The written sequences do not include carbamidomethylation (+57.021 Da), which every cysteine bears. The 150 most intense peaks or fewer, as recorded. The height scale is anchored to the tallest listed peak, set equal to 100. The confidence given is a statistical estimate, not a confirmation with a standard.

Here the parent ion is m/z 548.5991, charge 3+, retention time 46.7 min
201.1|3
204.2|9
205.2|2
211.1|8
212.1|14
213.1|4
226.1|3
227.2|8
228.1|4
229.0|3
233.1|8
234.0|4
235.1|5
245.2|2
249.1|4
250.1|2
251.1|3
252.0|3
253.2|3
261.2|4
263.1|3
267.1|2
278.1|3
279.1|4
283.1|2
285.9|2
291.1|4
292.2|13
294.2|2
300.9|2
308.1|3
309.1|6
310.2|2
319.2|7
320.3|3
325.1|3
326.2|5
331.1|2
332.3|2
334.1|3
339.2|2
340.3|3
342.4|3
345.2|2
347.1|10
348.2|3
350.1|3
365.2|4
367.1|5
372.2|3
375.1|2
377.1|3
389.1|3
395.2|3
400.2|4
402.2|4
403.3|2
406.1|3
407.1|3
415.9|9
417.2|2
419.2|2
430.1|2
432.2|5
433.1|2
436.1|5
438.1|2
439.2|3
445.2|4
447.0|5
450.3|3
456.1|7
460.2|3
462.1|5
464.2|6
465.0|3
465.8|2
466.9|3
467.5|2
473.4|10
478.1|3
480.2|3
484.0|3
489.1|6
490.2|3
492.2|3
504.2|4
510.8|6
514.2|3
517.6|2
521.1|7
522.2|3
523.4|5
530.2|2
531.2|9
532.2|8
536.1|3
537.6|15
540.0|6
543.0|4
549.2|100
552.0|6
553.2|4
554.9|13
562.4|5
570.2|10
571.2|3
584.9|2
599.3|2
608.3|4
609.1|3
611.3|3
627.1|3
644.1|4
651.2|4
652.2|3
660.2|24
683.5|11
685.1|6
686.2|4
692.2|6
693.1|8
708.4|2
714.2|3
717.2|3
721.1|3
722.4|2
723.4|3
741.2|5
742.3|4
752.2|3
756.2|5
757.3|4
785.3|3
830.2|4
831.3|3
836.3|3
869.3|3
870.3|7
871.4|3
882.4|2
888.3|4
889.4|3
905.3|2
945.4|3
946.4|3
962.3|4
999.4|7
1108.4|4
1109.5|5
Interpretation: NPNPLYDFLNHDGK
Posterior probability: 99%
Chemical formula: C74H106N20O23; Precursor mass error: +0.9 ppm; Cleavages seen: 11 of 13; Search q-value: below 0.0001; Organism: Bacillus subtilis; Observed mass: 1642.775 Da
Fragment matches:
660.2 y11++
537.6 b9++
212.1 b2+
554.9 y9++
683.5 y6+
570.2 y5+
473.4 y8++
204.2 y2+
415.9 y7++
456.1 y4+
319.2 y3+
326.2 b3+
1108.4 y9+
536.1 b5+
611.3 y10++
945.4 y8+
571.2 y5+ isotope
721.1 b12++

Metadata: The sample material stems from Bacillus subtilis subsp. subtilis NCIB 3610 = ATCC 6051 = DSM 10. The sample: strain: NCIB 3610; material: pellicle biofilm cells; time: 32 h. The digesting enzyme was trypsin. Frag. method: HCD. Low-resolution MS/MS; allow 0.5 m/z on fragment masses.